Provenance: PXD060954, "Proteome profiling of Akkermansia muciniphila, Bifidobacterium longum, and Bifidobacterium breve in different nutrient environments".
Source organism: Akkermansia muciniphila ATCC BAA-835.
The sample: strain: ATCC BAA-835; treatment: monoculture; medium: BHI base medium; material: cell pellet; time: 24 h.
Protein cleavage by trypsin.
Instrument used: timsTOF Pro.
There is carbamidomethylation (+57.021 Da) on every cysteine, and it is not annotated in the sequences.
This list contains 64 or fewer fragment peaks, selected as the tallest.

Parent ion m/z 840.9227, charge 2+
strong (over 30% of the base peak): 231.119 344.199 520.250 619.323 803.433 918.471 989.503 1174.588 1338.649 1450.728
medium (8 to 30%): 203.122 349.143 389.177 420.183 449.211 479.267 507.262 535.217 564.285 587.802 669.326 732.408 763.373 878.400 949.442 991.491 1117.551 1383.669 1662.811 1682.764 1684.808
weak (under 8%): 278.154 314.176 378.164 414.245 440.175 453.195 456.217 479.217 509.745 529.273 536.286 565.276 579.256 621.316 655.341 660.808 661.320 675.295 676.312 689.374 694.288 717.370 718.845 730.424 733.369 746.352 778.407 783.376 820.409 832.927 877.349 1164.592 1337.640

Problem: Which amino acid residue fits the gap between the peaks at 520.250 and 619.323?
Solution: The spacing comes out at 99.073. That corresponds to valine (V), residue mass 99.068.

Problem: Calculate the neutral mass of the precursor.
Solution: 1679.831 Da, from (m/z − 1.00728) × 2.

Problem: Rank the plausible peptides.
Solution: MVLYGQADAIVAGNMK (very strong, 99%)

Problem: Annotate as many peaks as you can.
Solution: a2 at 203.122, b2 at 231.119, y2 at 278.154, b3 at 344.199, int YGQA at 420.183, y4 at 449.211, a4 at 479.267, b4 at 507.262, y5 at 520.250, a5 at 536.286, b5 at 564.285, y12(2+) at 587.802, y6 at 619.323, y13-NH3(2+) at 660.808, y13(2+) at 669.326, y14-NH3(2+) at 717.370, y7 at 732.408, b7-NH3 at 746.352, b7 at 763.373, y8 at 803.433, b8 at 878.400, y9 at 918.471, b9 at 949.442, y10 at 989.503, y11 at 1117.551, y12 at 1174.588, y13 at 1337.640, y14 at 1450.728

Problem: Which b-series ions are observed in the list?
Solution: b2, b3, b4, b5, b7, b8 and b9.